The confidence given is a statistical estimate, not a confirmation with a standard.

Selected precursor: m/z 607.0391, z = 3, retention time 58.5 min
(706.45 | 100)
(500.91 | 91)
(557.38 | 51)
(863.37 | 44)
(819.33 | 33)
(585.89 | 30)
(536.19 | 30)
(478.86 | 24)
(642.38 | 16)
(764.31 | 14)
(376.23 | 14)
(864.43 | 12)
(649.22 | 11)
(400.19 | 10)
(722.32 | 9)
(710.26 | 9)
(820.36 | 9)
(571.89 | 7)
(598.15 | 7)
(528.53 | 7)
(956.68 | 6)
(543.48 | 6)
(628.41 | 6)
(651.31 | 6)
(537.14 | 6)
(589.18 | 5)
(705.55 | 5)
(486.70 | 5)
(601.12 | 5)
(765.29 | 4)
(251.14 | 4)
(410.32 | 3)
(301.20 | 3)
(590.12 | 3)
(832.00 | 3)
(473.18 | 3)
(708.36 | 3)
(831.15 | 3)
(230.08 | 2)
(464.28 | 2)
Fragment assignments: {"b1": 301.20, "y1": 376.23, "b2": 400.19, "y5^2": 410.32, "y6^2": 478.86, "b8^2": 500.91, "y7^2": 528.53, "y2": 536.19, "y2 isotope": 537.14, "b9^2": 557.38, "b10^2": 585.89, "parent-H2O^3": 601.12, "b11^2": 642.38, "y3": 649.22, "b5": 651.31, "y4": 706.45, "y11^2": 710.26, "b12^2": 722.32, "b6": 764.31, "b6 isotope": 765.29, "y5": 819.33, "y5 isotope": 820.36, "b7": 863.37, "b7 isotope": 864.43}
Best candidate: (+229.16)-AVPPGLVHLGIC(+57.02)K(+229.16), 99%
Modifications: a TMT 6/10/11-plex tag on the N-terminus, carbamidomethylation on C12 and a TMT 6/10/11-plex tag on K13
Calculated mass: 1818.0955 Da
Precursor mass error: -0.0 ppm
Explained intensity: 89%
Backbone bonds with an ion: 10 of 12
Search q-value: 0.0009
Protein match: InaD-like protein (PATJ, Q8NI35)
Location: 759-771
Order taken from the database: P3-G5

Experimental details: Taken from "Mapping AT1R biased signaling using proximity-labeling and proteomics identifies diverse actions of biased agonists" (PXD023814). Origin (species): Homo sapiens. The digestion used trypsin. For these spectra the fragmentation method was CID. Fragment m/z values are accurate only to about 0.5.